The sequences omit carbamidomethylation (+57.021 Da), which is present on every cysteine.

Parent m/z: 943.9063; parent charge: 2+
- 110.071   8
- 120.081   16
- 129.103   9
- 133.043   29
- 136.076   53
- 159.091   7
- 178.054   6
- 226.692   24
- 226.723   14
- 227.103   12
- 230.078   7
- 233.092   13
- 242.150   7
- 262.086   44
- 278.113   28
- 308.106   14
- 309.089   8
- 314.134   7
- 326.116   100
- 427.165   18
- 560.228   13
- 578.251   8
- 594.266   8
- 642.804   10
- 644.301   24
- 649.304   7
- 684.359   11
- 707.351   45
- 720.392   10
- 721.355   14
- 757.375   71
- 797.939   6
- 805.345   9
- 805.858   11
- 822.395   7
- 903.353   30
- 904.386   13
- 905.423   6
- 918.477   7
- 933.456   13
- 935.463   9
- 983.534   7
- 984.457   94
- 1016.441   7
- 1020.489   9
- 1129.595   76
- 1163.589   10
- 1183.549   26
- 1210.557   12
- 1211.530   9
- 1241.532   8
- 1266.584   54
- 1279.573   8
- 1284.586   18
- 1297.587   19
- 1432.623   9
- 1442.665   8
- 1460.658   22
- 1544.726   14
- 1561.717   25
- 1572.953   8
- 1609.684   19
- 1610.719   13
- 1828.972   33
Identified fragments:
110.071	imm H
120.081	imm F
133.043	imm C(cam)
136.076	imm Y
278.113	b2
308.106	y2-H2O
314.134	internal PES
326.116	y2
427.165	y3
594.266	internal PPDHF
649.304	b11++
707.351	internal PPDHFL
805.345	y13++
903.353	y7
984.457	b8
1016.441	y8
1210.557	b10
1279.573	b11-H2O
1297.587	b11
1442.665	b12-H2O
1460.658	b12
1561.717	b13
1609.684	y13
Suggested sequence: YNPPDHFLPESYTCF, 99%
Formula: C88H115N19O26S
Explained intensity: 46%
Protein match: E3 ubiquitin-protein ligase HERC2 (HERC2, O95714)
Location: 4749-4763
Taxon: Homo sapiens
Termini: one end was not made by the enzyme

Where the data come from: This one is from Homo sapiens. Conditions of this sample: material: cell lysate immunoprecipitate; genotype: USP20-Flag overexpression; treatment: anti-Flag (USP20-Flag) pull-down. The protease here was trypsin. Spectra from Orbitrap Exploris 480. Fragment m/z values are singly charged equivalents where a charge could be assigned, and as recorded otherwise.